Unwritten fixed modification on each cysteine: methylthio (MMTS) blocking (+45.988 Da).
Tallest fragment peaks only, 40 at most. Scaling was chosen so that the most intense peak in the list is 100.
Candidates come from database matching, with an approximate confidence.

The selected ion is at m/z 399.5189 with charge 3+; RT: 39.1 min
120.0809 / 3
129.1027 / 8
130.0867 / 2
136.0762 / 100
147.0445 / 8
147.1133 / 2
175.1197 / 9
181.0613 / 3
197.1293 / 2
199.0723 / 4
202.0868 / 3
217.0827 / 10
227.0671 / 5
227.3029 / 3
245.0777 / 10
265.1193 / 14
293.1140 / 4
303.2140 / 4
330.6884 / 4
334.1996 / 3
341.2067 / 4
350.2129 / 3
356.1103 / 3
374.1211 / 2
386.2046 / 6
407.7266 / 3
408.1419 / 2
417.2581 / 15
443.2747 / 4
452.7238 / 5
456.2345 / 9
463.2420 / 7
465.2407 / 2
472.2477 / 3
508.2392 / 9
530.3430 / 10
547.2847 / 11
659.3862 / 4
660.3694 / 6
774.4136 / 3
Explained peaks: 136.0762 [imm(Y)], 265.1193 [int. YE-CO], 547.2847 [y4], 245.0777 [b2], 217.0827 [a2], 129.1027 [y1-H2O], 386.2046 [y6-H2O(2+)], 660.3694 [y5], 227.0671 [b2-H2O], 293.1140 [int. YE], 330.6884 [y5(2+)], 408.1419 [b3], 147.1133 [y1], 130.0867 [y1-NH3]
Candidate: EDYEIDREK
Confidence: high, 98%
Modified residues: none
Formula: C50H77N13O21
Monoisotopic mass: 1195.5357 Da
Precursor neutral mass: 1195.535 Da

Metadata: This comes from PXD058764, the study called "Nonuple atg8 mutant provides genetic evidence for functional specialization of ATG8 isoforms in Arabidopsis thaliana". The biological material was derived from Arabidopsis thaliana. The proteins were cleaved with trypsin. Fragmentation: HCD; instrument: Orbitrap Exploris 480.